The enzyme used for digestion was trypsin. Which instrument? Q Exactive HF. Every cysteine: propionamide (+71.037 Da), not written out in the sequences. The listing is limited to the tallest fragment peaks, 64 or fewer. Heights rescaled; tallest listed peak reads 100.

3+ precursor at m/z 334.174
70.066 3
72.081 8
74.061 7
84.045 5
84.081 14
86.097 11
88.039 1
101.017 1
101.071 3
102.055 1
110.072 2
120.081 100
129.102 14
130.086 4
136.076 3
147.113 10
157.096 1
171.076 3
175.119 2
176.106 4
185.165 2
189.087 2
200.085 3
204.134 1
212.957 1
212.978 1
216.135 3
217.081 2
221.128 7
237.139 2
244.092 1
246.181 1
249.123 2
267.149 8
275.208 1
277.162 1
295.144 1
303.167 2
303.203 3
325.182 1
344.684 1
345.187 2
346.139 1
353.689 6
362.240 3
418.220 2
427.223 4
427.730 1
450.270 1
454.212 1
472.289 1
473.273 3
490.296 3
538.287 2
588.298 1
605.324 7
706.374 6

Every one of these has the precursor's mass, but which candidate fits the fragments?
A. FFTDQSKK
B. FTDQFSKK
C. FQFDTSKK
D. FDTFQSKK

Choice A, FFTDQSKK.

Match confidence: very high, 99%
Peak assignments: y_1 147.113, y_1(2+) 74.061, y_2 275.208, y_3 362.240, y_4 490.296, y_5 605.324, y_5(2+) 303.167, y_6 706.374, y_6(2+) 353.689, y_7(2+) 427.223, b_2 295.144, y_1-18 129.102, y_1-17 130.086, y_4-18 472.289, y_4-17 473.273, y_4-17(2+) 237.139, y_5-17 588.298, y_6-18(2+) 344.684, y_7-18(2+) 418.220, a_2 267.149, internal TD-28 189.087, internal SK 216.135, internal TD 217.081, internal FT-28 221.128, internal DQ 244.092, internal FT 249.123, imm. Q-17 84.045, imm. K-17 84.081, imm. D 88.039, imm. Q 101.071, imm. F 120.081